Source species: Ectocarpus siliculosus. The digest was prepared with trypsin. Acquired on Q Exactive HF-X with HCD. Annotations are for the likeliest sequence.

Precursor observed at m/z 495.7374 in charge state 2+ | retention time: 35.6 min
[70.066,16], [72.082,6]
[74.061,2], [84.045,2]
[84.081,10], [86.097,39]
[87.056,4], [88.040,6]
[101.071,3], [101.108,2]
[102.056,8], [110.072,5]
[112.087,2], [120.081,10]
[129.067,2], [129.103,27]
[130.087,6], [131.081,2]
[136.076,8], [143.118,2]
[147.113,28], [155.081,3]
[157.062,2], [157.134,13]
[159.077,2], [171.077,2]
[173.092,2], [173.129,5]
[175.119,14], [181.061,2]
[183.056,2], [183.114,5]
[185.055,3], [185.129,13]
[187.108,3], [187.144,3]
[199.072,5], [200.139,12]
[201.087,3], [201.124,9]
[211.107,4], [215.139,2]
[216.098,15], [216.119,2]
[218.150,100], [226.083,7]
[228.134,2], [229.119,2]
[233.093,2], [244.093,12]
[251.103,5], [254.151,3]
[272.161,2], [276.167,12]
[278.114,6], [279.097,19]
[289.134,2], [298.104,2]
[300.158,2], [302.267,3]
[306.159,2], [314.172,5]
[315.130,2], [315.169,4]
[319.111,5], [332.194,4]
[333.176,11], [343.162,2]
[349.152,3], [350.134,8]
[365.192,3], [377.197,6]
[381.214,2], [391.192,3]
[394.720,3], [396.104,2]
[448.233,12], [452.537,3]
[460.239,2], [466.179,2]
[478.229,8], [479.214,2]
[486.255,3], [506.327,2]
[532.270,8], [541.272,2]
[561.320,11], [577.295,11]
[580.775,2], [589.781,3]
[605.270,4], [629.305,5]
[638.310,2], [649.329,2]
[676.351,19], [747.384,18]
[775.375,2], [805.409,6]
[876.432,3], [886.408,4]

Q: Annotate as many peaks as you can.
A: [(84.05, "E-H2O immonium"), (86.10, "L/I immonium"), (87.06, "a1"), (88.04, "D immonium"), (102.06, "E immonium"), (112.09, "R-NH3 immonium"), (175.12, "y1"), (216.10, "a2"), (226.08, "b2-H2O"), (244.09, "b2"), (289.13, "y2-NH3"), (298.10, "b3-NH3"), (300.16, "internal ADI"), (306.16, "y2"), (315.13, "b3"), (365.19, "y7-H2O(2+)"), (377.20, "y3"), (448.23, "y4"), (561.32, "y5"), (676.35, "y6"), (747.38, "y7"), (876.43, "y8")]

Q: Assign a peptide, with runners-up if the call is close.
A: {"NEADIAAMR": "99%"}

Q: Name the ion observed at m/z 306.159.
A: mz=306.159; ion=y2; description=the last 2 residues (MR), charge 1+

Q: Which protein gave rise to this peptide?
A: Methionine aminopeptidase (Esi_0044_0017, D8LNA6), residues 149 to 157.